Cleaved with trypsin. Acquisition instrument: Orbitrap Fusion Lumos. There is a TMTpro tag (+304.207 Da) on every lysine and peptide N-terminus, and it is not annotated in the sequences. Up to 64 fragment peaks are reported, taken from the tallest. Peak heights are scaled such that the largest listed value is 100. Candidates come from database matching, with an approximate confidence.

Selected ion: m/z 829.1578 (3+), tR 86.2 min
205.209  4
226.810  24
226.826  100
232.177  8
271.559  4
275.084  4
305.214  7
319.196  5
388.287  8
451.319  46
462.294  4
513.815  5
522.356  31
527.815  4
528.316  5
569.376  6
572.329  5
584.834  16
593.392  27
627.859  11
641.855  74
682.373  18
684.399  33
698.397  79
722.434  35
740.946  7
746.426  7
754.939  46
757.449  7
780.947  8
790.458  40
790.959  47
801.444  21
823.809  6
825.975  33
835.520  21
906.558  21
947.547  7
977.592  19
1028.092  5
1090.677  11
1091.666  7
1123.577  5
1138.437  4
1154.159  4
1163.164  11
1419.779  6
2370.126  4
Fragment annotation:
mz,ion
451.319,y1
522.356,y2
593.392,y3
722.434,y4
835.520,y5
906.558,y6
977.592,y7
1090.677,y8
462.294,b3++
527.815,b4++
584.834,b5++
641.855,b6++
698.397,b7++
754.939,b8++
790.458,b9++
825.975,b10++
746.426,b8-NH3++
305.214,tag ion
528.316,b4++ isotope
790.959,b9++ isotope
Matches:
* KEGMNNIIAAIEAAK - 99%
Mods: only the fixed ones
Elemental formula: C91[13C]21H192N22[15N]6O31S
Monoisotopic mass: 2484.4556 Da
Error: -1.6 ppm
Cleavages seen: 12 of 14
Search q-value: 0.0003